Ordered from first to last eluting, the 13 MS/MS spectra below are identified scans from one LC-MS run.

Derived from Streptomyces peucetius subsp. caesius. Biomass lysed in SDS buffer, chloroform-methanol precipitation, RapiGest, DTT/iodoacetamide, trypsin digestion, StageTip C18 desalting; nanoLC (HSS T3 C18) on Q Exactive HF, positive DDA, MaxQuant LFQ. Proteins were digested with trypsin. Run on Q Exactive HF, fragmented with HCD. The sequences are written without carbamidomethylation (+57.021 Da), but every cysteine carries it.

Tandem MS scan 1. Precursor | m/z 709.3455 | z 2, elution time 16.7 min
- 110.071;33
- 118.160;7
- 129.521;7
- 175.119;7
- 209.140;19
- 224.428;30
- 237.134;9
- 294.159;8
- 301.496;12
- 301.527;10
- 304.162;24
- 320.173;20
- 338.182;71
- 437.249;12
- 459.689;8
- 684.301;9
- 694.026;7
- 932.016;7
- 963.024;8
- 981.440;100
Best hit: VTHVPAEAHGDER (90%)
Calculated mass: 1416.6746 Da
Bonds covered: 5 of 12
Protein match: DinB family protein (OGH68_20350, A0ABY6I9Q2)
Order taken from the database: V1-H3, P5-E7, A8-D11
Labelled peaks: [(175.119, "y1"), (304.162, "y2"), (684.301, "y6"), (981.440, "y9"), (338.182, "b3"), (437.249, "b4"), (320.173, "b3-18"), (209.140, "int HV-28"), (237.134, "int HV"), (110.071, "imm H")]

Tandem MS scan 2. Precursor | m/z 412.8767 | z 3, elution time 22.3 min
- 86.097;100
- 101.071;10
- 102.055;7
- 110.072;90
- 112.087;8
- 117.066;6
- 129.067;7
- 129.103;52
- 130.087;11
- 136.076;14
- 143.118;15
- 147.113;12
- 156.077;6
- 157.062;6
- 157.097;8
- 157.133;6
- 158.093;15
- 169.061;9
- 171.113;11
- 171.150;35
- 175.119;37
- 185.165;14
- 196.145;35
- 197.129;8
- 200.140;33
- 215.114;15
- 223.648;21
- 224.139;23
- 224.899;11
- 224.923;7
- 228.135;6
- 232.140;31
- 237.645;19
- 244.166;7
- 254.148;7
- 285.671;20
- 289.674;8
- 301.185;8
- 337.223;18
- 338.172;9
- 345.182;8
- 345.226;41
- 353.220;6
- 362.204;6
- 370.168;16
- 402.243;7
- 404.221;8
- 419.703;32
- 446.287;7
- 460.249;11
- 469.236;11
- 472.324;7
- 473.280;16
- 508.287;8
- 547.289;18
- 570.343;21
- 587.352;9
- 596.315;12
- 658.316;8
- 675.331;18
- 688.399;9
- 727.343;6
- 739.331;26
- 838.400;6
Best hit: EGLVVSDKM(+15.99)DK (90%)
Calculated mass: 1235.6068 Da
Bonds covered: 4 of 10
Protein match: Small ribosomal subunit protein uS17 (rpsQ, A0ABY6ID45)
Order taken from the database: E1-L3, S6-D10
Labelled peaks: [(147.113, "y1"), (739.331, "y6"), (370.168, "y6^2+"), (838.400, "y7"), (419.703, "y7^2+"), (469.236, "y8^2+"), (129.103, "y1-18"), (130.087, "y1-17"), (675.331, "y6-64"), (338.172, "y6-64^2+"), (169.061, "b2-18"), (102.055, "a1"), (86.097, "imm L/I")]

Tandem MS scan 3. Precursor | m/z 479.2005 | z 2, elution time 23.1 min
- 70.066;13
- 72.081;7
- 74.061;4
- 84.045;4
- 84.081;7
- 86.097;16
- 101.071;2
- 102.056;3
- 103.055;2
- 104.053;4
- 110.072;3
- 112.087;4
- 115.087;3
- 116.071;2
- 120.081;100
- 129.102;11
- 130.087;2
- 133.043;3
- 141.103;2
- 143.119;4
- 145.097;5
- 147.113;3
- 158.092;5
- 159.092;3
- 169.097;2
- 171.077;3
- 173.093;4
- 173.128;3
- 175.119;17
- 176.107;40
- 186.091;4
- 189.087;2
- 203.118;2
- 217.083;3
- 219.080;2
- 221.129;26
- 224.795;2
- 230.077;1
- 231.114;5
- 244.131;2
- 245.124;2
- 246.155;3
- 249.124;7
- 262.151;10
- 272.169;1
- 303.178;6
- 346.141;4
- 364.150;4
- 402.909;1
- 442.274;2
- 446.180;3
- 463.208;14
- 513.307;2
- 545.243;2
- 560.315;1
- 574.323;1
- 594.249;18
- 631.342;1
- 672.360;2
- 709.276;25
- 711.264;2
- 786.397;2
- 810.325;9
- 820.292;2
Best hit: FTDMCGAR (99%)
Calculated mass: 956.3844 Da
Bonds covered: 7 of 7
Protein match: Phosphoribosylformylglycinamidine synthase subunit PurL (purL, A0ABY6I7X6)
Order taken from the database: none
Labelled peaks: [(175.119, "y1"), (246.155, "y2"), (303.178, "y3"), (463.208, "y4"), (594.249, "y5"), (709.276, "y6"), (810.325, "y7"), (249.124, "b2"), (364.150, "b3"), (158.092, "y1-17"), (446.180, "y4-17"), (231.114, "b2-18"), (346.141, "b3-18"), (221.129, "a2"), (189.087, "int TD-28"), (217.083, "int TD"), (74.061, "imm T"), (104.053, "imm M"), (112.087, "imm R-17"), (120.081, "imm F"), (133.043, "imm C(cam)")]

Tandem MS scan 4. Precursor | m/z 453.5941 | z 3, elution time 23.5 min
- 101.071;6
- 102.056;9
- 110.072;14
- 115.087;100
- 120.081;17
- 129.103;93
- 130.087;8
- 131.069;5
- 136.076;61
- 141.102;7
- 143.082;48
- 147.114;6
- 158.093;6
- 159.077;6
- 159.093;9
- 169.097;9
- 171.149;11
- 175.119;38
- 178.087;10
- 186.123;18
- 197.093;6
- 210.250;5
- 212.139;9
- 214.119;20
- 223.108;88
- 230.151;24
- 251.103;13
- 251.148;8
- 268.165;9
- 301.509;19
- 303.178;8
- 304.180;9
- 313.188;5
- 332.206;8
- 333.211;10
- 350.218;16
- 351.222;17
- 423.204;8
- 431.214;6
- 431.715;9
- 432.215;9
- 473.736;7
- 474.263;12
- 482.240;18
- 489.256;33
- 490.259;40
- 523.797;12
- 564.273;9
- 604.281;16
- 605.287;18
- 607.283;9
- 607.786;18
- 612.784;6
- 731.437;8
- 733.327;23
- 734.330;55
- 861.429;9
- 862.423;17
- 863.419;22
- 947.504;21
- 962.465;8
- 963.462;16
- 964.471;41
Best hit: VNVVSEGKGQTLK (90%)
Calculated mass: 1357.7565 Da
Bonds covered: 5 of 12
Protein match: Peptidyl-prolyl cis-trans isomerase (OGH68_06850, A0ABY6I2K7)
Order taken from the database: V1-N2, S5-E6, G7-L12
Labelled peaks: [(147.114, "y1"), (731.437, "y7"), (474.263, "y9^2+"), (523.797, "y10^2+"), (214.119, "b2"), (313.188, "b3"), (129.103, "y1-18"), (130.087, "y1-17"), (197.093, "b2-17"), (186.123, "a2"), (101.071, "imm Q"), (102.056, "imm E")]
Apparently also in the isolation window: AASYTKEDWQR (3+, m/z 452.22): b2 143.082, y1 175.119, y2 303.178, y3 489.256, y4 604.281, y5 733.327, y6 861.429, y7 962.465

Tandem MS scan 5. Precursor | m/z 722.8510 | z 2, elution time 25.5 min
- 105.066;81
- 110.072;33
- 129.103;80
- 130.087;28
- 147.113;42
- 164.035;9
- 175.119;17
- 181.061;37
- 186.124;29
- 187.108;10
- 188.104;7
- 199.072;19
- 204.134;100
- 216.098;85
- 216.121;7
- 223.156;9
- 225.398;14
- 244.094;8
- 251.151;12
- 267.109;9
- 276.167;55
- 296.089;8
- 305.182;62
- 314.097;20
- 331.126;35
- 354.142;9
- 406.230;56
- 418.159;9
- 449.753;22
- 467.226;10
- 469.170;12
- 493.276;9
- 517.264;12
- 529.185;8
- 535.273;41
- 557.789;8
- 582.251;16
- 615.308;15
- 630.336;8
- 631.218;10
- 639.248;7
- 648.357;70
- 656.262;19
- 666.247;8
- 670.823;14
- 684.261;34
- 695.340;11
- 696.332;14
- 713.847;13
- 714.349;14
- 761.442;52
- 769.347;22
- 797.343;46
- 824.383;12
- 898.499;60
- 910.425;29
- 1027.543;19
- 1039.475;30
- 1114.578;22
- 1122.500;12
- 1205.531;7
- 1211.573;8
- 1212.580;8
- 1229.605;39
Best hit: SQDSEHLLETTGK (99%)
Calculated mass: 1443.6842 Da
Bonds covered: 11 of 12
Order taken from the database: S1-Q2
Labelled peaks: [(147.113, "y1"), (204.134, "y2"), (305.182, "y3"), (406.230, "y4"), (535.273, "y5"), (648.357, "y6"), (761.442, "y7"), (898.499, "y8"), (449.753, "y8^2+"), (1027.543, "y9"), (1114.578, "y10"), (557.789, "y10^2+"), (1229.605, "y11"), (615.308, "y11^2+"), (216.098, "b2"), (331.126, "b3"), (418.159, "b4"), (684.261, "b6"), (797.343, "b7"), (910.425, "b8"), (1039.475, "b9"), (129.103, "y1-18"), (130.087, "y1-17"), (186.124, "y2-18"), (187.108, "y2-17"), (517.264, "y5-18"), (1212.580, "y11-17"), (670.823, "y12-17^2+"), (199.072, "b2-17"), (314.097, "b3-17"), (529.185, "b5-18"), (666.247, "b6-18"), (1122.500, "b10-18"), (188.104, "a2"), (656.262, "a6"), (769.347, "a7"), (713.847, "prec-18^2+"), (223.156, "int HL-28"), (244.094, "int QD"), (251.151, "int HL"), (267.109, "int EH"), (354.142, "int SEH"), (467.226, "int SEHL"), (469.170, "int DSEH"), (493.276, "int EHLL"), (110.072, "imm H"), (714.349, "prec-18^2+ 13C")]

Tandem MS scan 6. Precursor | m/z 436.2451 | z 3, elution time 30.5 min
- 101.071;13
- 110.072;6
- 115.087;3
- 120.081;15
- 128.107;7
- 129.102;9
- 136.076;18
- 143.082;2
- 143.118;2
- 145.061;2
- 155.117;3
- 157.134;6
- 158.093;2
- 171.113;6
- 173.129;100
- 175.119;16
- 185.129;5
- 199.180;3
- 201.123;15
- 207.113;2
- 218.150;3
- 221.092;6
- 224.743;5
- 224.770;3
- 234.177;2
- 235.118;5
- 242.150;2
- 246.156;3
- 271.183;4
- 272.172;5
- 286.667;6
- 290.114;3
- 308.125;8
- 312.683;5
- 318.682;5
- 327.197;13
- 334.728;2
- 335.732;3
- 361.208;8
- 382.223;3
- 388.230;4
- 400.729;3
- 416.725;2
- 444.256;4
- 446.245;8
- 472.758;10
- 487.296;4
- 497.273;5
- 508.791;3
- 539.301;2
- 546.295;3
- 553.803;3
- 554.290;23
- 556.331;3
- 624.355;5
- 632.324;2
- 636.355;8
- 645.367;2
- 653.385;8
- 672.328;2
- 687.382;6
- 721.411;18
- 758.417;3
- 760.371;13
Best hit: SLLGSQPHVVNR (99%)
Calculated mass: 1305.7153 Da
Bonds covered: 6 of 11
Order taken from the database: S1-L2, L3-Q6, V10-N11
Labelled peaks: [(175.119, "y1"), (388.230, "y3"), (487.296, "y4"), (624.355, "y5"), (312.683, "y5^2+"), (721.411, "y6"), (361.208, "y6^2+"), (553.803, "y10^2+"), (201.123, "b2"), (158.093, "y1-17"), (416.725, "y7-17^2+"), (173.129, "a2"), (143.118, "int LG-28"), (145.061, "int GS"), (171.113, "int LG"), (235.118, "int PH"), (101.071, "imm Q"), (110.072, "imm H")]

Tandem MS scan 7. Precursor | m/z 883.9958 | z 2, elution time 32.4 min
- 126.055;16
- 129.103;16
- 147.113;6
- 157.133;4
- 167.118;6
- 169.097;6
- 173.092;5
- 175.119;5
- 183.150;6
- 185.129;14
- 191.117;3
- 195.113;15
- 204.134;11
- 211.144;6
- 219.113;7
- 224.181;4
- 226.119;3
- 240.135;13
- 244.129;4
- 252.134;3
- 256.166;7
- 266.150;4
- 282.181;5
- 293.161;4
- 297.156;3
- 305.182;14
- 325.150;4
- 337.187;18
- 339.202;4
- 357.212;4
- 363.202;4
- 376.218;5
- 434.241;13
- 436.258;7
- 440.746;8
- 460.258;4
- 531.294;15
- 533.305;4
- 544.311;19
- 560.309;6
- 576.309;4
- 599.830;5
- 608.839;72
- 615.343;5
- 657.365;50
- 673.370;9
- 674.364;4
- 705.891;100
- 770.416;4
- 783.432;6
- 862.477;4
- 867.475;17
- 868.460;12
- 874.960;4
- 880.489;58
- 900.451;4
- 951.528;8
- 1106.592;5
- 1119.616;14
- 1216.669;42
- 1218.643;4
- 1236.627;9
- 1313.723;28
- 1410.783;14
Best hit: IAATPPPPAAPPAAPAATGK (99%)
Calculated mass: 1765.9727 Da
Bonds covered: 15 of 19
Order taken from the database: I1-A2, P8-A9, P12-A13, P15-A16
Labelled peaks: [(147.113, "y1"), (204.134, "y2"), (305.182, "y3"), (376.218, "y4"), (544.311, "y6"), (615.343, "y7"), (783.432, "y9"), (880.489, "y10"), (440.746, "y10^2+"), (951.528, "y11"), (1119.616, "y13"), (560.309, "y13^2+"), (1216.669, "y14"), (608.839, "y14^2+"), (1313.723, "y15"), (657.365, "y15^2+"), (1410.783, "y16"), (705.891, "y16^2+"), (185.129, "b2"), (256.166, "b3"), (357.212, "b4"), (129.103, "y1-18"), (862.477, "y10-18"), (599.830, "y14-18^2+"), (167.118, "b2-18"), (339.202, "b4-18"), (436.258, "b5-18"), (533.305, "b6-18"), (157.133, "a2"), (169.097, "int PA"), (173.092, "int AT"), (195.113, "int PP"), (226.119, "int AAT-18"), (240.135, "int PAA"), (244.129, "int AAT"), (266.150, "int PPA"), (337.187, "int PPAA"), (363.202, "int PPPA"), (434.241, "int PPPAA"), (460.258, "int PPPPA"), (531.294, "int PPPPAA")]

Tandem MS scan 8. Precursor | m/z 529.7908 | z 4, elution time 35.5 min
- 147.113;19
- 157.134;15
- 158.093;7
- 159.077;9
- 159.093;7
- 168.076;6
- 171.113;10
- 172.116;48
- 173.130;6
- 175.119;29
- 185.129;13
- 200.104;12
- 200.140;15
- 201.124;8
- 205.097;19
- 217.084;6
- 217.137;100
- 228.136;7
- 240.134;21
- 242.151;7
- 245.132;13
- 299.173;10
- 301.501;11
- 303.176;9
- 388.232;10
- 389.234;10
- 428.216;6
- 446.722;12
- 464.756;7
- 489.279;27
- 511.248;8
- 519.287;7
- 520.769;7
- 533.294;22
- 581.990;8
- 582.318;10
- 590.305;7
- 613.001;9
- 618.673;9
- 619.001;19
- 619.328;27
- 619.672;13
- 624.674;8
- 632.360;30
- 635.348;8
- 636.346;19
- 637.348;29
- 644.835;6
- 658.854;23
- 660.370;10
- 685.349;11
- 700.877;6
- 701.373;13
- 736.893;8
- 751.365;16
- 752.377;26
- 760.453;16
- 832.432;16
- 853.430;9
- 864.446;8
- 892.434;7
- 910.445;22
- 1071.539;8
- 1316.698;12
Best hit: MIQGLEKPDSGSIKVGETVK (90%)
Calculated mass: 2115.1246 Da
Bonds covered: 7 of 19
Order taken from the database: M1-I2, G4-K7, P8-I13, G16-V19
Labelled peaks: [(147.113, "y1"), (533.294, "y5"), (632.360, "y6"), (760.453, "y7"), (1316.698, "y13"), (658.854, "y13^2+"), (581.990, "y17^3+"), (624.674, "y18^3+"), (245.132, "b2"), (217.137, "a2"), (299.173, "int IQG"), (428.216, "int QGLE")]

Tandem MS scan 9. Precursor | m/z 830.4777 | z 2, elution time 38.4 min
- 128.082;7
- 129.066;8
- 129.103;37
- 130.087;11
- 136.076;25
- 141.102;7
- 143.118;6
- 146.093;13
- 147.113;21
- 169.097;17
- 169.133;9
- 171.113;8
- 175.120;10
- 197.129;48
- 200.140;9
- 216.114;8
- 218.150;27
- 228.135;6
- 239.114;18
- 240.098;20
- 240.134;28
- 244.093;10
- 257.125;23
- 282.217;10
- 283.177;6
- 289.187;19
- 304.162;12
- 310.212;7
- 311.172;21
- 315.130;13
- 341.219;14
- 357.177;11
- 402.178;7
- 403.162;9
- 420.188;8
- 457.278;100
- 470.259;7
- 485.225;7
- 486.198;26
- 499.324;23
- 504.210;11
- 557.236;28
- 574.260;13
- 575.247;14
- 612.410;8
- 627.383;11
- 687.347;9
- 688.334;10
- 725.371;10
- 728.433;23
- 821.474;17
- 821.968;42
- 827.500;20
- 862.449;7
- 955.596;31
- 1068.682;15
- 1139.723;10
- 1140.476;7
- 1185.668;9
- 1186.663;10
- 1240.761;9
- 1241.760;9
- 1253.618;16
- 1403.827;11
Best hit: QQYTAIKVTGIPAAAK (99%)
Calculated mass: 1658.9356 Da
Bonds covered: 12 of 15
Order taken from the database: G10-I11, P12-A13
Labelled peaks: [(147.113, "y1"), (218.150, "y2"), (289.187, "y3"), (457.278, "y5"), (627.383, "y7"), (728.433, "y8"), (827.500, "y9"), (955.596, "y10"), (1068.682, "y11"), (1139.723, "y12"), (1240.761, "y13"), (1403.827, "y14"), (257.125, "b2"), (420.188, "b3"), (129.103, "y1-18"), (130.087, "y1-17"), (200.140, "y2-18"), (239.114, "b2-18"), (240.098, "b2-17"), (402.178, "b3-18"), (403.162, "b3-17"), (504.210, "b4-17"), (574.260, "b5-18"), (575.247, "b5-17"), (687.347, "b6-18"), (688.334, "b6-17"), (1185.668, "b11-18"), (821.474, "prec-18^2+"), (821.968, "prec-17^2+"), (141.102, "int PA-28"), (143.118, "int GI-28"), (169.097, "int PA"), (171.113, "int GI"), (240.134, "int PAA"), (311.172, "int PAAA"), (136.076, "imm Y"), (1186.663, "b11-18 13C"), (1241.760, "y13 13C")]

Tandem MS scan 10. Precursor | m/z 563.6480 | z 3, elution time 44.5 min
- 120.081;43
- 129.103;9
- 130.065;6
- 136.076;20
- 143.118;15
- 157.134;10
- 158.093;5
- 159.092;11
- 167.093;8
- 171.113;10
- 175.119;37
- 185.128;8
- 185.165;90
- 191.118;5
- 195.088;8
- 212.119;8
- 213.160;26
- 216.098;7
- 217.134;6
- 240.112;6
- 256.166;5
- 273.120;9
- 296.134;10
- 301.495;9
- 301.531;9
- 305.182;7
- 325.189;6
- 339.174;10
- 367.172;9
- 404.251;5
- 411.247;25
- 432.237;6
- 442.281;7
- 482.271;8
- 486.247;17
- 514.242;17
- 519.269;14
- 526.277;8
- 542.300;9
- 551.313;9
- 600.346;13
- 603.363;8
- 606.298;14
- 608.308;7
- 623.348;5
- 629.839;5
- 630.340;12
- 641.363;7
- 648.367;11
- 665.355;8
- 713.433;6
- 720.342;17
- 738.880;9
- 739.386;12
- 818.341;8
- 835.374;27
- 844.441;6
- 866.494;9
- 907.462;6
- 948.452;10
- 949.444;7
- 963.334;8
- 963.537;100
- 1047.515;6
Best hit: VLFATGHPGGLLDVHR (99%)
Calculated mass: 1687.9158 Da
Bonds covered: 8 of 15
Protein match: Phosphatase (OGH68_12635, A0ABY6I907)
Order taken from the database: V1-L2, T5-H7, G9-L12, V14-H15
Labelled peaks: [(175.119, "y1"), (411.247, "y3"), (526.277, "y4"), (866.494, "y8"), (963.537, "y9"), (482.271, "y9^2+"), (629.839, "y12^2+"), (665.355, "y13^2+"), (738.880, "y14^2+"), (213.160, "b2"), (158.093, "y1-17"), (185.165, "a2"), (143.118, "int GL-28"), (167.093, "int GH-28"), (171.113, "int GL"), (195.088, "int GH"), (296.134, "int TGH"), (325.189, "int PGGL"), (367.172, "int ATGH"), (120.081, "imm F"), (739.386, "y14^2+ 13C")]

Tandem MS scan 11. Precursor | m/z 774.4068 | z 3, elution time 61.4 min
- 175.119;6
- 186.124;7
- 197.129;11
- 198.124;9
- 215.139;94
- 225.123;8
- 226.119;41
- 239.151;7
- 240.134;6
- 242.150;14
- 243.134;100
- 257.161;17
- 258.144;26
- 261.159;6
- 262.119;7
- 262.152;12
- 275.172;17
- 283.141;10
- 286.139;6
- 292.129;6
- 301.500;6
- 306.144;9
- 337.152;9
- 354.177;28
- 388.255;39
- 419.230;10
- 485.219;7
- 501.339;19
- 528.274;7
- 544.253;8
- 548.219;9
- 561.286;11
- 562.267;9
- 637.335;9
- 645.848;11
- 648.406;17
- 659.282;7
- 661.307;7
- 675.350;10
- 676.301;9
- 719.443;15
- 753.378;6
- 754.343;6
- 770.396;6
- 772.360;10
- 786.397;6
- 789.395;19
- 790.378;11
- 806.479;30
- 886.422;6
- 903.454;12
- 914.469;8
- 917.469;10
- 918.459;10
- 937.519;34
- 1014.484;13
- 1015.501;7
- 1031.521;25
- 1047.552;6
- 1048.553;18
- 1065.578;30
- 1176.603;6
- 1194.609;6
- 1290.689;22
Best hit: IELDGKNFNPQQMSAFILQK (99%)
Calculated mass: 2320.1886 Da
Bonds covered: 11 of 19
Protein match: Chaperone protein DnaK (dnaK, A0ABY6IB50)
Order taken from the database: I1-E2, L3-F8, P10-Q11, Q19-K20
Labelled peaks: [(275.172, "y2"), (388.255, "y3"), (501.339, "y4"), (648.406, "y5"), (719.443, "y6"), (806.479, "y7"), (937.519, "y8"), (1065.578, "y9"), (1290.689, "y11"), (645.848, "y11^2+"), (243.134, "b2"), (917.469, "b8"), (1031.521, "b9"), (257.161, "y2-18"), (258.144, "y2-17"), (1048.553, "y9-17"), (1176.603, "y10-17"), (637.335, "y11-17^2+"), (225.123, "b2-18"), (753.378, "b7-17"), (1014.484, "b9-17"), (1015.501, "b18-17^2+"), (215.139, "a2"), (186.124, "int GK"), (198.124, "int PQ-28"), (226.119, "int PQ"), (242.150, "int LQ"), (261.159, "int FI"), (262.119, "int NF"), (286.139, "int LDG"), (306.144, "int SAF"), (354.177, "int PQQ"), (419.230, "int SAFI"), (485.219, "int PQQM")]

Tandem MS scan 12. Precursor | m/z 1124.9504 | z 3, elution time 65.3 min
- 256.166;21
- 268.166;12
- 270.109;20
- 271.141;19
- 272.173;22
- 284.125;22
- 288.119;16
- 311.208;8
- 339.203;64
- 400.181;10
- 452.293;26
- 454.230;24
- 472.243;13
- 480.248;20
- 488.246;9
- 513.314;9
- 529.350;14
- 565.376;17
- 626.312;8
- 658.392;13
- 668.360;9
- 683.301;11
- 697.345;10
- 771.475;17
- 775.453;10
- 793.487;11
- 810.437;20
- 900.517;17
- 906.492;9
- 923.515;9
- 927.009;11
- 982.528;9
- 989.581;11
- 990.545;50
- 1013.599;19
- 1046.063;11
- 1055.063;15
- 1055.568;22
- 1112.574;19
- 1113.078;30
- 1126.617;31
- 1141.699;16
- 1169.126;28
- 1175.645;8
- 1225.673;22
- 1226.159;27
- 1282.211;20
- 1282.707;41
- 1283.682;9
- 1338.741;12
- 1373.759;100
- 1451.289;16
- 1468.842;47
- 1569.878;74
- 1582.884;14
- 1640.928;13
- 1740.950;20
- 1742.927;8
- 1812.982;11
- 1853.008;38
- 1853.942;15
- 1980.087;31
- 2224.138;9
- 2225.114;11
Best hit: ALATDPQILLLDEPAAGTNPTEKLELEQLIR (99%)
Calculated mass: 3371.8188 Da
Bonds covered: 19 of 30
Order taken from the database: A1-A3, T4-D5, P6-Q7, P14-A15, G17-T18, P20-E22, Q28-R31
Labelled peaks: [(529.350, "y4"), (658.392, "y5"), (771.475, "y6"), (900.517, "y7"), (1013.599, "y8"), (1141.699, "y9"), (1468.842, "y12"), (1582.884, "y13"), (1740.950, "y15"), (906.492, "y16^2+"), (1980.087, "y18"), (990.545, "y18^2+"), (1055.063, "y19^2+"), (2224.138, "y20"), (1112.574, "y20^2+"), (1169.126, "y21^2+"), (1225.673, "y22^2+"), (1282.211, "y23^2+"), (1338.741, "y24^2+"), (1451.289, "y26^2+"), (256.166, "b3"), (472.243, "b5"), (697.345, "b7"), (810.437, "b8"), (923.515, "b9"), (1046.063, "y19-18^2+"), (339.203, "b4-18"), (454.230, "b5-18"), (270.109, "int ATD-18"), (288.119, "int ATD"), (565.376, "int PQILL"), (1055.568, "y19^2+ 13C"), (1113.078, "y20^2+ 13C"), (1282.707, "y23^2+ 13C")]

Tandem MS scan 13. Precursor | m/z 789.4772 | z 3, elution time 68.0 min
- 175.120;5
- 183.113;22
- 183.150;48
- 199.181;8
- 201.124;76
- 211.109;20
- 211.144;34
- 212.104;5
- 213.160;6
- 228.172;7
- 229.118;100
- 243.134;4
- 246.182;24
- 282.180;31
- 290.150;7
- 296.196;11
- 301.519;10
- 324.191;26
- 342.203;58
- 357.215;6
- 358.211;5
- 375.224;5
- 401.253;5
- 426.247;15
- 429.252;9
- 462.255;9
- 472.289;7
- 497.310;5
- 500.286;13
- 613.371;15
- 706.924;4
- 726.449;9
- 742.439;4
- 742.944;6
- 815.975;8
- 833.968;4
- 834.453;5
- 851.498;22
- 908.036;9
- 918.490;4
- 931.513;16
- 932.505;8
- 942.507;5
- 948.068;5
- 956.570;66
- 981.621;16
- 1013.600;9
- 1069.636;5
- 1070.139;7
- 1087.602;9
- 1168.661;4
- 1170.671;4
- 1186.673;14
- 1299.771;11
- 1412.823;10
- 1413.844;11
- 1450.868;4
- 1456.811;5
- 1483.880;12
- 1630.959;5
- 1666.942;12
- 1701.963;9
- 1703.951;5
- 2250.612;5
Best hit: EVLLPIAFALLVRPGTTLSEVK (99%)
Calculated mass: 2365.3985 Da
Bonds covered: 16 of 21
Protein match: Prephenate dehydratase (pheA, A0ABY6I897)
Order taken from the database: E1-V2, G15-L18, V21-K22
Labelled peaks: [(246.182, "y2"), (375.224, "y3"), (462.255, "y4"), (834.453, "y8"), (931.513, "y9"), (1087.602, "y10"), (1186.673, "y11"), (1299.771, "y12"), (1412.823, "y13"), (706.924, "y13^2+"), (1483.880, "y14"), (742.439, "y14^2+"), (1630.959, "y15"), (815.975, "y15^2+"), (1701.963, "y16"), (851.498, "y16^2+"), (908.036, "y17^2+"), (956.570, "y18^2+"), (1069.636, "y20^2+"), (229.118, "b2"), (342.203, "b3"), (228.172, "y2-18"), (357.215, "y3-18"), (1168.661, "y11-18"), (948.068, "y18-17^2+"), (211.109, "b2-18"), (324.191, "b3-18"), (201.124, "a2"), (183.150, "int LP-28"), (211.144, "int LP"), (213.160, "int VL"), (282.180, "int PIA"), (290.150, "int AFA"), (429.252, "int PIAF"), (500.286, "int PIAFA"), (613.371, "int PIAFAL"), (742.944, "y14^2+ 13C"), (1070.139, "y20^2+ 13C")]